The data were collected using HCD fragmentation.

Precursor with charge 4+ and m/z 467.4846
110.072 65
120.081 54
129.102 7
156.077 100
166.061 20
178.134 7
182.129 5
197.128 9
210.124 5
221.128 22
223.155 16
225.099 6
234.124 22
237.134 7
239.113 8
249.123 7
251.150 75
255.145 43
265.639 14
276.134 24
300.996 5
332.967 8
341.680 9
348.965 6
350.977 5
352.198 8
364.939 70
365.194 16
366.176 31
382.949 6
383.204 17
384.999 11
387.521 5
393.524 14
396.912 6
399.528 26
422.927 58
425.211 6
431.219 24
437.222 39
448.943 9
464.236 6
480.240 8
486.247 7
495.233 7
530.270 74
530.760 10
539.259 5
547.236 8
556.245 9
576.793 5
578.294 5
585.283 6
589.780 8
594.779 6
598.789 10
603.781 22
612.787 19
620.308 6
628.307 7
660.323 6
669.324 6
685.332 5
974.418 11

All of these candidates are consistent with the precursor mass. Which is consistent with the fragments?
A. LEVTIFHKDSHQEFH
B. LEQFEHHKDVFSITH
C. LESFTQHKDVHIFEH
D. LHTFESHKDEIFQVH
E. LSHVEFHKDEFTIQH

Answer: D
Totals of matched b and y ions: 2 for A, 3 for B, 4 for C, 13 for D and 3 for E.

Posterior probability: 99%
Identified fragments:
y(1): 156.077
b(2): 251.150
y(4): 530.270
imm(H): 110.072
imm(F): 120.081
y(2): 255.145
y(3)-NH3: 366.176
FQ internal: 276.134
TF-CO internal: 221.128
b(10)-H2O 2+: 603.781
b(10) 2+: 612.787
y(3): 383.204
a(2): 223.155
y(3)-H2O: 365.194
y(4) 2+: 265.639
b(3): 352.198
HT internal: 239.113
y(2)-H2O: 237.134
b(5): 628.307
TF internal: 249.123
b(11)-H2O 2+: 660.323
y(10) 2+: 620.308
SH internal: 225.099
b(11) 2+: 669.324
y(14) 3+: 585.283
y(9) 2+: 576.793
b(9)-H2O 2+: 539.259